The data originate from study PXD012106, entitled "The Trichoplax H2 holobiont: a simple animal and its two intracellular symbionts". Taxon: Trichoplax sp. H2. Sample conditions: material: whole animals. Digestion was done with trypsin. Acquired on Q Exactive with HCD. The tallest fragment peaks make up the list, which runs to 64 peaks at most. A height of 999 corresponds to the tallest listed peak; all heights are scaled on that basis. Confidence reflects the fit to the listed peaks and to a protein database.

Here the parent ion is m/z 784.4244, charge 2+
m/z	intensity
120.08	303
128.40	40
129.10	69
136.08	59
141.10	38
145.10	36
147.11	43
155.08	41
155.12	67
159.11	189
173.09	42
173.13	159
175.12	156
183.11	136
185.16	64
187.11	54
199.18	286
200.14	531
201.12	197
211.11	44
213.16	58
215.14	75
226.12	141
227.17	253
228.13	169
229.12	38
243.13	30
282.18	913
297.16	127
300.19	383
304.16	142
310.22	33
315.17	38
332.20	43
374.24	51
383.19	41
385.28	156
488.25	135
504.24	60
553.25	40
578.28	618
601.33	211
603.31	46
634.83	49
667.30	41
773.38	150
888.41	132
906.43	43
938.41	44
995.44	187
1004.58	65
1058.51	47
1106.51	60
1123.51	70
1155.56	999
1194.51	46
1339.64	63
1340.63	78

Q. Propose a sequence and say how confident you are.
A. ISVIPGLDGDLPSER, 90%

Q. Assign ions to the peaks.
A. 175.12 [y1]; 304.16 [y2]; 488.25 [y4]; 601.33 [y5]; 773.38 [y7]; 888.41 [y8]; 1058.51 [y10]; 1155.56 [y11]; 578.28 [y11 2+]; 634.83 [y12 2+]; 201.12 [b2]; 300.19 [b3]; 183.11 [b2-H2O]; 282.18 [b3-H2O]; 173.13 [a2]; 155.08 [internal PG]; 159.11 [internal SV-CO]; 185.16 [internal VI-CO]; 187.11 [internal SV]; 213.16 [internal VI]; 229.12 [internal LD]; 383.19 [internal PGLD]

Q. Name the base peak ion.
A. The identity of the m/z 1155.56 peak is y11: the last 11 residues (PGLDGDLPSER), charge 1+.

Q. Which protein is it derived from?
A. RRM domain-containing protein (TRIADDRAFT_53710, B3RPY3, Trichoplax adhaerens), residues 11 to 25.

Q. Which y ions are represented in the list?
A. y1, y2, y4, y5, y7, y8, y10, y11 and y12.